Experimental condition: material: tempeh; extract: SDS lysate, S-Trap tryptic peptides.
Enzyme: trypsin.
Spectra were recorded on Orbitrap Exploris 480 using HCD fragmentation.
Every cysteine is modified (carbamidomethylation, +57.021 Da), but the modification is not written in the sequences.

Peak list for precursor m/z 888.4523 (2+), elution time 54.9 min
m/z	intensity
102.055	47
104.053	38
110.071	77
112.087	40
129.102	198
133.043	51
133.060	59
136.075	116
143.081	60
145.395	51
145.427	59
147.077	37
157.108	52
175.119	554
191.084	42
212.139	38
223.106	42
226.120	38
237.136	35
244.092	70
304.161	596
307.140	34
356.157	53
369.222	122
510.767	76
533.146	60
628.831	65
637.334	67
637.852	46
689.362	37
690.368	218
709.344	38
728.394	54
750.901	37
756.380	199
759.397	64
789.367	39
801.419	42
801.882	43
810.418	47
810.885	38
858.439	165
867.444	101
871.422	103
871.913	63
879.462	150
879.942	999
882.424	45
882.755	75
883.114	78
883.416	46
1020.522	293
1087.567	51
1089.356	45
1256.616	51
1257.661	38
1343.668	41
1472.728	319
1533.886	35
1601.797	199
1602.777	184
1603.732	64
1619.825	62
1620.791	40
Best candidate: Q(-17.03)FPFPRPPHQKEER (confidence 55%) / none of these (confidence 45%)
Neutral mass: 1774.890 Da
Peak labels: y(1) 175.119, y(2) 304.161, y(5) 689.362, y(8) 1020.522, y(8)^2 510.767, y(10)^2 637.334, y(12)^2 759.397, b(3) 356.157, b(6) 756.380, b(9) 1087.567, b(12) 1472.728, b(13) 1601.797, y(1)-H2O 157.108, y(10)-NH3^2 628.831, y(12)-NH3^2 750.901, precursor-H2O^2 879.462, precursor-NH3^2 879.942, E immonium 102.055, H immonium 110.071, R-NH3 immonium 112.087